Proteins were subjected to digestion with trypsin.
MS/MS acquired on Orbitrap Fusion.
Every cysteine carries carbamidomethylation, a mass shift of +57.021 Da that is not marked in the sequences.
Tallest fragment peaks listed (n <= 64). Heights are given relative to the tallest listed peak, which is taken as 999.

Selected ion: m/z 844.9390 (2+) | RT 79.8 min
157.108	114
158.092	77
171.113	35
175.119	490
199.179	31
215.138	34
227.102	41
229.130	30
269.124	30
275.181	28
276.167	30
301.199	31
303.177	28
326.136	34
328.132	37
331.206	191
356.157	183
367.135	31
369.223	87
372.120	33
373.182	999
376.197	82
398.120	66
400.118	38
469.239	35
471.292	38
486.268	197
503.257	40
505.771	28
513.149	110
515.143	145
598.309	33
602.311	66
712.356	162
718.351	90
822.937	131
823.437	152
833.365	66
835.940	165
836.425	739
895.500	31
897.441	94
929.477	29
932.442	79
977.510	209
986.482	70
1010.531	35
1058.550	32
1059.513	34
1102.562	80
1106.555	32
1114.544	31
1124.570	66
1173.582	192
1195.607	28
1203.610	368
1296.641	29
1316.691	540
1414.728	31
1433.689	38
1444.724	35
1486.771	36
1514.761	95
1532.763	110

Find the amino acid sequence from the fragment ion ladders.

For the precursor at m/z 844.9390 in charge state 2+, the neutral mass is 1687.863 Da.

y series, reading in from the C-terminus, initial value water plus a proton (19.018):
y1 175.119: +156.101 = R
y 977.510: +802.391 = unidentified residues
y 1106.555: +129.045 = E
y 1203.610: +97.055 = P
y 1316.691: +113.081 = L/I
y 1532.763: +216.072 = a gap, perhaps D + T, or E + S
Last y ion to MH+: 156.11 = R

b ions in order from the N-terminus, measured from a proton (1.007):
b 373.182: +372.175 = maybe W + W
b 486.268: +113.086 = L/I
b 712.356: +226.088 = a gap, perhaps E + P
b 897.441: +185.085 = a gap, perhaps A + N, or G + Q
b 1010.531: +113.090 = L/I
b 1124.570: +114.039 = N
b 1195.607: +71.037 = A
b 1296.641: +101.034 = T
b 1514.761: +218.120 = a gap, perhaps A + F
Step from the last b ion to MH+ less water: 156.10 = R

These singly charged ions give only part of the sequence: R<216.072>LPE<185.085>LNAT<218.120>R. Each L may be isoleucine.

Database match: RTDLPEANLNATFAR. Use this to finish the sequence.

The gap of 216.072 is TD, calculated 216.075.
The gap of 185.085 is AN, calculated 185.080.
The gap of 218.120 is FA, calculated 218.106.
The whole peptide comes to 1687.864 Da, against 1687.863 measured.

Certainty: 99%
Ions assigned: {"y1-H2O": 157.108, "y1-NH3": 158.092, "y1": 175.119, "internal PE": 227.102, "y2-NH3": 229.130, "b3-NH3": 356.157, "b3": 373.182, "y3-NH3": 376.197, "b4-NH3": 469.239, "b4": 486.268, "b9^2+": 505.771, "b11^2+": 598.309, "y11^2+": 602.311, "b6": 712.356, "prec-H2O^2+": 835.940, "prec-NH3^2+": 836.425, "b8": 897.441, "y9": 977.510, "b9": 1010.531, "y10": 1106.555, "b10": 1124.570, "b11": 1195.607, "y11": 1203.610, "b12": 1296.641, "y12": 1316.691, "a14": 1486.771, "b14": 1514.761, "y14": 1532.763}